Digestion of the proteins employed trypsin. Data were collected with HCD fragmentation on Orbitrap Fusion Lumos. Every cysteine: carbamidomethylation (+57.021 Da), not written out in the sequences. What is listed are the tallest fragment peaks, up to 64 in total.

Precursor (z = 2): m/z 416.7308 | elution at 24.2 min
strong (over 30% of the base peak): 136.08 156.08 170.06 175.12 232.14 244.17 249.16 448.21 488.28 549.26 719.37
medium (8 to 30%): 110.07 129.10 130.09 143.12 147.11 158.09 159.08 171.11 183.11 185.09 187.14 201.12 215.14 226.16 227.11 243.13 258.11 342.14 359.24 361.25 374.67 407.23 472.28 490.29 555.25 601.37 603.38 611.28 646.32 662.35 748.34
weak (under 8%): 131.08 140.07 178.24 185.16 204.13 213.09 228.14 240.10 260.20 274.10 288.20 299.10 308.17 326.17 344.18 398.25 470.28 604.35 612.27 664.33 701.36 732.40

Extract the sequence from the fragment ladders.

Precursor m/z = 416.7308, charge = 2+, neutral mass = 831.447 Da.

y ladder from the C-terminus, baseline water + proton = 19.018:
y1 175.12: +156.10 = R
y2 232.14: +57.02 = G
y4 448.21: +216.07 = a mass that would fit D + T, or E + S
y5 549.26: +101.05 = T
y6 662.35: +113.09 = L/I
y7 719.37: +57.02 = G
The whole peptide (MH+) lies 113.08 above the last y ion, matching L/I

What the steps support is LGLT(216.07 Da)GR; they leave the rest open. Mass does not tell L from I, so L stands for either.

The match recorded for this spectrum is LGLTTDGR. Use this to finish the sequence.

216.07 Da is TD, whose residues add up to 216.075.
Whole peptide: calculated 831.445 Da, measured 831.447.

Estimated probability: 99%
Assignments: 719.37 (y7), 549.26 (y5), 175.12 (y1), 232.14 (y2), 448.21 (y4), 662.35 (y6), 143.12 (a2), 171.11 (b2), 158.09 (y1-NH3), 701.36 (y7-H2O), 274.10 (int. TDG)